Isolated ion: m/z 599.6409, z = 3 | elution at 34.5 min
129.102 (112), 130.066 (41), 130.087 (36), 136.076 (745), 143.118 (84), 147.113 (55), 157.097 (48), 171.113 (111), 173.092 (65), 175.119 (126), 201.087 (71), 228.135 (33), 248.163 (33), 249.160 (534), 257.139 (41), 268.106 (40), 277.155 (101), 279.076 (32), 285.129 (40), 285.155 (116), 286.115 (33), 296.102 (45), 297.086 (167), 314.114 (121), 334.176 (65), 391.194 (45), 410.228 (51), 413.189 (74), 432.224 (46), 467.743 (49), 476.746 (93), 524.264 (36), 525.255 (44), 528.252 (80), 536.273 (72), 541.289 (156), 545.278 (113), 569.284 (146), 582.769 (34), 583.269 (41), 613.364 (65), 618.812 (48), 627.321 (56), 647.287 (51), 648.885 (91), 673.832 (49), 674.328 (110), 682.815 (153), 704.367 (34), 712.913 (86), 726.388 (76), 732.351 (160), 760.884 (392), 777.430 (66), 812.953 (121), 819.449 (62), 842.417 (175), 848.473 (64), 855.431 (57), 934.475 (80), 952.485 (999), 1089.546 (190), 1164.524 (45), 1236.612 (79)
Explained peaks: 175.119 = y1, 391.194 = y3, 528.252 = y4, 627.321 = y5, 726.388 = y6, 855.431 = y7, 952.485 = y8, 476.746 = y8++, 1089.546 = y9, 545.278 = y9++, 1236.612 = y10, 618.812 = y10++, 760.884 = y13++, 842.417 = y14++, 277.155 = b2, 334.176 = b3, 934.475 = y8-H2O, 467.743 = y8-H2O++, 673.832 = y11-H2O++, 674.328 = y11-NH3++, 249.160 = a2, 129.102 = internal GV-CO, 157.097 = internal GV, 228.135 = internal VQ, 285.155 = internal GVQ, 432.224 = internal GVQF, 136.076 = imm Y
Peptide: LYGVQFHPEVVHSER
Match probability: 99%
PTMs: none; Error: +0.2 ppm; Share of listed intensity explained: 63%; Backbone bonds with an ion: 12 of 14; Source protein: GMP synthase [glutamine-hydrolyzing] (guaA, Q0RRK6); Position in protein: 206-220; Species: Frankia alni

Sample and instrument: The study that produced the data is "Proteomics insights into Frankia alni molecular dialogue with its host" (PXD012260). Species: Frankia alni ACN14a. Sample details: strain: ACN14a. Enzyme used for proteolysis: trypsin. The measurements were made on Q Exactive.